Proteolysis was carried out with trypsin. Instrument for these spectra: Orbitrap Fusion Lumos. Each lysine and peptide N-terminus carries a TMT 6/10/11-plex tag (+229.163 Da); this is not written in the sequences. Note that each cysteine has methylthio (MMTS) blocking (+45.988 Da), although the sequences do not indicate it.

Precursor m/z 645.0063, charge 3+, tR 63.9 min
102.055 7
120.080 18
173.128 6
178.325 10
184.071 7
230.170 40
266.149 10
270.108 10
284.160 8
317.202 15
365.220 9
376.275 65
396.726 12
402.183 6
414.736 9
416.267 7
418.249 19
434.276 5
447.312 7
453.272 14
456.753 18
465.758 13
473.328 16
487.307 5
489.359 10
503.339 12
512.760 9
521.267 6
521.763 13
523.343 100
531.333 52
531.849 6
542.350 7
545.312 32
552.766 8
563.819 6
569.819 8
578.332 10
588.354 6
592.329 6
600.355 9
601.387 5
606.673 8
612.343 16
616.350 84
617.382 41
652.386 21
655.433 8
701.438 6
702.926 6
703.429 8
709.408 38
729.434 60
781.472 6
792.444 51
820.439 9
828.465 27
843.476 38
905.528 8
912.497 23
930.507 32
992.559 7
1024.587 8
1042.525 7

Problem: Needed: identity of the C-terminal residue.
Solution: Lysine, K.

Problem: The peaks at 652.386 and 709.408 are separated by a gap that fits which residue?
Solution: The step is 57.022; glycine (G) has residue mass 57.021 and matches it.

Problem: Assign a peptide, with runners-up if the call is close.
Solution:
#1 SVEALNSLT[+79.9663]GEFK (firm)

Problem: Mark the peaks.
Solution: 102.055 -> immonium E; 120.080 -> immonium F; 230.170 -> tag ion; 317.202 -> b1; 376.275 -> y1; 396.726 -> y5-H3PO4 2+; 416.267 -> b2; 453.272 -> y6-H3PO4 2+; 523.343 -> y2; 545.312 -> b3; 588.354 -> a4; 612.343 -> precursor-H3PO4 3+; 616.350 -> b4; 652.386 -> y3; 701.438 -> a5; 709.408 -> y4; 729.434 -> b5; 792.444 -> y5-H3PO4; 843.476 -> b6; 905.528 -> y6-H3PO4; 912.497 -> b7-H2O; 930.507 -> b7; 992.559 -> y7-H3PO4